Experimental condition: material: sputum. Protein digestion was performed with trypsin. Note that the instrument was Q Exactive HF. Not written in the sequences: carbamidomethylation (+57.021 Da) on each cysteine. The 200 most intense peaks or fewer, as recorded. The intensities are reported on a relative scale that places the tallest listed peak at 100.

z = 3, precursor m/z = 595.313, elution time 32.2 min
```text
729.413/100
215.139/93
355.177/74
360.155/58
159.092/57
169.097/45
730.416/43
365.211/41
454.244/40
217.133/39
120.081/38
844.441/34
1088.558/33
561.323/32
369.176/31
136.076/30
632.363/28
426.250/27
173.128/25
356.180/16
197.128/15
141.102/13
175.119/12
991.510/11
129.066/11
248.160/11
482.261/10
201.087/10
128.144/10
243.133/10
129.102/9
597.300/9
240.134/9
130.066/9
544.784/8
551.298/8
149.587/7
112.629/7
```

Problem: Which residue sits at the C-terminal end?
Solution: Residue: lysine (K).

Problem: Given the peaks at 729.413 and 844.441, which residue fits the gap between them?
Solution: Gap of 115.028 observed, consistent with residue mass 115.027 for aspartate (D).

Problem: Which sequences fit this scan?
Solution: EIPAWVPFDPAAQ[+0.9840]ITK (prob. 0.95)

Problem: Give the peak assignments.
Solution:
- 120.081: immonium F
- 129.102: y_1-H2O+
- 141.102: int PA-CO
- 159.092: immonium W
- 169.097: int PA
- 197.128: int VP
- 201.087: int AQ[+0.9840]
- 215.139: a_2+
- 240.134: int PAA
- 243.133: b_2+
- 248.160: y_2+
- 355.177: int PAW
- 356.180: int PAW 13C
- 360.155: int PFD
- 365.211: y_7++
- 369.176: int PAAQ[+0.9840]
- 454.244: int PAWV
- 482.261: int PAAQ[+0.9840]I
- 544.784: y_10++
- 551.298: int PAWVP
- 561.323: y_5+
- 597.300: b_5+
- 632.363: y_6+
- 729.413: y_7+
- 730.416: y_7+ 13C
- 844.441: y_8+
- 991.510: y_9+
- 1088.558: y_10+

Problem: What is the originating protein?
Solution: Zinc-alpha-2-glycoprotein (AZGP1, P25311), residues 150 to 165.